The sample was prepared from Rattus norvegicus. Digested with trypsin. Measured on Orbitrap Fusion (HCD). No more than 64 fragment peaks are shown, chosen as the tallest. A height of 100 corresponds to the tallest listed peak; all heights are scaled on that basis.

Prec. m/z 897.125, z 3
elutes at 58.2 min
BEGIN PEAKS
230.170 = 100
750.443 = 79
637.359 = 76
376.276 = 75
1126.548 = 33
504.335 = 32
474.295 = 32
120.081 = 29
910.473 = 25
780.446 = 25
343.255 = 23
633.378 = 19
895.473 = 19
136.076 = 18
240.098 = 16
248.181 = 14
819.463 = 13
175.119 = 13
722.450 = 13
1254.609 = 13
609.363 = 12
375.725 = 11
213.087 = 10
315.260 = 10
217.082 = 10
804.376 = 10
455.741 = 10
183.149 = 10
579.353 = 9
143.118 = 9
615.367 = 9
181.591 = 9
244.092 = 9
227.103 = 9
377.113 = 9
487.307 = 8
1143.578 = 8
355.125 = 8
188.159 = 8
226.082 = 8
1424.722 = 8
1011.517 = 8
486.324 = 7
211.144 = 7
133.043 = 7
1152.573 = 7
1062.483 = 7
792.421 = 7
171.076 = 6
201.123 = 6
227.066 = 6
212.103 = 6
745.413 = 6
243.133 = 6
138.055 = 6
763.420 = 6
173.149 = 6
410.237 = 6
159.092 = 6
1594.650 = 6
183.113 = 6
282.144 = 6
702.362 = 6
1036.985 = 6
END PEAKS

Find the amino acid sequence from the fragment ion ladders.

The precursor ion (m/z 897.125, charge 3+) has a neutral mass of 2688.353 Da.

We read the y series from the C-terminus, starting from water plus a proton (19.018):
y1 376.276: +357.258 = K(+229.16)
y2 504.335: +128.059 = Q
y3 633.378: +129.043 = E
y4 780.446: +147.068 = F
y5 895.473: +115.027 = D
y7 1152.573: +257.100 = a gap that fits A + W, or C(+57.02) + P, or E + Q (order open)
From the final y ion to the full peptide (MH+): 1536.79 = residues left unassigned

Series: b; read from: N-terminus; start: a proton (1.007):
b1 343.255: +342.248 = L/I with the terminal +229.16
b2 474.295: +131.040 = M
b3 637.359: +163.064 = Y
b4 750.443: +113.084 = L/I
b5 910.473: +160.030 = C(+57.02)
b6 1011.517: +101.044 = T
b7 1126.548: +115.031 = D
b8 1254.609: +128.061 = Q
b10 1424.722: +170.113 = a gap that fits A + V, or G + L/I (order open)

Between the cleavages of b 1424.722 and y 1152.573, by the precursor mass: 113.07 = L/I

That gives (tmt)-LMYLC(cam)TDQ[170.113]L[257.100]DFEQK(tmt); these steps do not settle the rest. Read L as L or I.

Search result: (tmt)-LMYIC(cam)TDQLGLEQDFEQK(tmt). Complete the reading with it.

170.113 = LG (calculated 170.106)
257.100 = EQ (calculated 257.101)
The whole peptide comes to 2688.354 Da, against 2688.353 measured.

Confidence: 0.99
Fragment ions: 376.276 [y1 +K(tmt)]; 504.335 [y2 +Q]; 633.378 [y3 +E]; 780.446 [y4 +F]; 895.473 [y5 +D]; 1152.573 [y7 +EQ]; 343.255 [b1 +(tmt)-L]; 474.295 [b2 +M]; 637.359 [b3 +Y]; 750.443 [b4 +I]; 910.473 [b5 +C(cam)]; 1011.517 [b6 +T]; 1126.548 [b7 +D]; 1254.609 [b8 +Q]; 1424.722 [b10 +LG]; 486.324 [y2-18]; 487.307 [y2-17]; 615.367 [y3-18]; 763.420 [y4-17]; 315.260 [a1]; 609.363 [a3]; 722.450 [a4]; 217.082 [internal TD]; 243.133 [internal LE]; 244.092 [internal DQ]; 377.113 [internal C(cam)TD]; 120.081 [imm(F)]; 133.043 [imm(C(cam))]; 136.076 [imm(Y)]; 230.170 [whole tag]